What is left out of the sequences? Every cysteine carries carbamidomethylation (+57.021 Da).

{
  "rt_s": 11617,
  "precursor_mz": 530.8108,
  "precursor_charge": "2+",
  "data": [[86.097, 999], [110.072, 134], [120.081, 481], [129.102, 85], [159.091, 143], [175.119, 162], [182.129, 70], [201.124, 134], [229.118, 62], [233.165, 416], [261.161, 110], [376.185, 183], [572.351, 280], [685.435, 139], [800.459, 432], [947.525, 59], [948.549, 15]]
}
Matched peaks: 175.119 [y1], 572.351 [y5], 685.435 [y6], 800.459 [y7], 947.525 [y8], 261.161 [b2], 376.185 [b3], 233.165 [a2], 201.124 [int(DL-CO)], 229.118 [int(DL)], 86.097 [immonium L/I], 120.081 [immonium F]
Ranking:
1) LFDLGQLVR | 99%
Molecular formula: C49H81N13O13 | Explained intensity: 89% | Taxon: Pseudomonas putida | Measured neutral mass: 1059.607 Da

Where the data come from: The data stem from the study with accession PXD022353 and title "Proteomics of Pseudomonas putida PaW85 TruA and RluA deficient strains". Taxonomy: Pseudomonas putida KT2440. The sample: strain: PaW85 (KT2440 isogenic); material: whole cells; genotype: truA deletion; medium: M9 glucose + casamino acids; time: mid-log phase. Enzyme: trypsin. Tandem mass spectra were obtained on LTQ Orbitrap XL.